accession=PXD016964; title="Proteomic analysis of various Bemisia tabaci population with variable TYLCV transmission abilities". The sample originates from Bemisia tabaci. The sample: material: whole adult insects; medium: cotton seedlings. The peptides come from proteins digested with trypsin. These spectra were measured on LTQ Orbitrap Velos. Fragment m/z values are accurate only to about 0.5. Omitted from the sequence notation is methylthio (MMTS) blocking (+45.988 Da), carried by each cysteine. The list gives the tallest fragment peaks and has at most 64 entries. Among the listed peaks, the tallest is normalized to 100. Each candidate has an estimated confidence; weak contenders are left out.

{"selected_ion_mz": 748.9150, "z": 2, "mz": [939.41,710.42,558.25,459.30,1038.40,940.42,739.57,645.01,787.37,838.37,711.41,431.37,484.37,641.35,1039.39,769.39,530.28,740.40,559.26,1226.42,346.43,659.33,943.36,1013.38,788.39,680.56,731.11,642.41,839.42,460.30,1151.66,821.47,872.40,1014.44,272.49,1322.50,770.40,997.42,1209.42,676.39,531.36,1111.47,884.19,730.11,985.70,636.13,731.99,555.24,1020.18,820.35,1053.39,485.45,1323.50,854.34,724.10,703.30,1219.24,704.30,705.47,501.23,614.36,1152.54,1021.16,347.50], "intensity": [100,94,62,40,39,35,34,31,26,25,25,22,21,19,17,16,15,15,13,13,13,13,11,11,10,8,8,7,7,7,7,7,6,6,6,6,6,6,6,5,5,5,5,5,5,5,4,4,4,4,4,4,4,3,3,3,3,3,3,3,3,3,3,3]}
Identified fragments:
* 484.37 = y4
* 710.42 = y6
* 838.37 = y7
* 939.41 = y8
* 1038.40 = y9
* 1151.66 = y10
* 645.01 = y11²⁺
* 459.30 = b4
* 558.25 = b5
* 659.33 = b6
* 787.37 = b7
* 1013.38 = b9
* 1209.42 = b11
* 1322.50 = b12
* 820.35 = y7-H2O
* 821.47 = y7-NH3
* 641.35 = b6-H2O
* 769.39 = b7-H2O
* 431.37 = a4
* 530.28 = a5
* 739.57 = parent-H2O²⁺
* 460.30 = b4 isotope
* 485.45 = y4 isotope
* 559.26 = b5 isotope
* 711.41 = y6 isotope
* 788.39 = b7 isotope
* 839.42 = y7 isotope
* 940.42 = y8 isotope
* 1014.44 = b9 isotope
* 1039.39 = y9 isotope
* 1152.54 = y10 isotope
* 1323.50 = b12 isotope
Assignment: [Gln->pyro-Glu]-QPHLVTQPEPVLR
Chance of being right: 99%
Calculated mass: 1495.8147 Da
Share of listed intensity explained: 80%
Bonds covered: 9 of 12
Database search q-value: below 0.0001